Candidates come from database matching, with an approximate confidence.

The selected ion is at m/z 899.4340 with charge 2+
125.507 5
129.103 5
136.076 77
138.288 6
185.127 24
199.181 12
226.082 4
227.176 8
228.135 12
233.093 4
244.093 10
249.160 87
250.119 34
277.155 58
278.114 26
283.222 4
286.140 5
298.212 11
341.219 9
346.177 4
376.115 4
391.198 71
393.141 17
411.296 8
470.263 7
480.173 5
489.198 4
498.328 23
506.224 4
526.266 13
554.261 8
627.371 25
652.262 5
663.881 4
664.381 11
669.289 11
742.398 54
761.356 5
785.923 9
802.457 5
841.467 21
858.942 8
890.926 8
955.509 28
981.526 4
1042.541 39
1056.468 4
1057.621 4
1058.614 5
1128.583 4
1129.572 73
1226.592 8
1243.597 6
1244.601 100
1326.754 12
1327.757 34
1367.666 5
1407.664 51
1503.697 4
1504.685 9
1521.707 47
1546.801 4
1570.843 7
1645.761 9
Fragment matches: y1 +R[Label:13C(6)15N(4)] (185.13), y2 +I (298.21), y3 +L (411.30), y4 +S (498.33), y5 +E (627.37), y6 +D (742.40), y7 +V (841.47), y8 +N (955.51), y9 +S (1042.54), y10 +S (1129.57), y11 +D (1244.60), y12 +Y (1407.66), y13 +N (1521.71), y13++ (761.36), b2 +YL (277.16), b3 +N (391.20), b4 +Y (554.26), b5 +D (669.29), b9 (1056.47), y11-H2O (1226.59), y13-H2O (1503.70), y13-NH3 (1504.69), b5-NH3 (652.26), a2 (249.16), a4 (526.27), p-NH3++ (890.93), internal-LI-CO (199.18), internal-LI (227.18), internal-LN (228.14), internal-NY-CO (250.12), internal-NY (278.11), internal-NYD (393.14), internal-NYDS (480.17), internal-LNYD (506.22), immonium Y (136.08)
Interpretation: YLNYDSSNVDESLIR[Label:13C(6)15N(4)]
Probability correct: 0.99
Modified residues: a heavy SILAC label on R15
Monoisotopic mass: 1796.8456 Da
Mass error: +4.3 ppm
Bonds covered: 13 of 14
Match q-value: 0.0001
Neutral mass: 1796.853 Da
Order not shown by the fragments: Y1-L2

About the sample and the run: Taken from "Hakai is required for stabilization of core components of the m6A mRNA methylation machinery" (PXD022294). The origin of the sample is Drosophila melanogaster. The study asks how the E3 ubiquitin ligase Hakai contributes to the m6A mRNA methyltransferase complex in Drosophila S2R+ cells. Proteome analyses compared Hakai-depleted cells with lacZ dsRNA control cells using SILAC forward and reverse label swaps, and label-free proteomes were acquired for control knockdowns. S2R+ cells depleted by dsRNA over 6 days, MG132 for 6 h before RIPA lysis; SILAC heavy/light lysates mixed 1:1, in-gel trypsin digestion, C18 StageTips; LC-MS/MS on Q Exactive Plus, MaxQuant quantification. Enzyme used for proteolysis: trypsin. Note that the data were acquired on Q Exactive Plus with HCD fragmentation.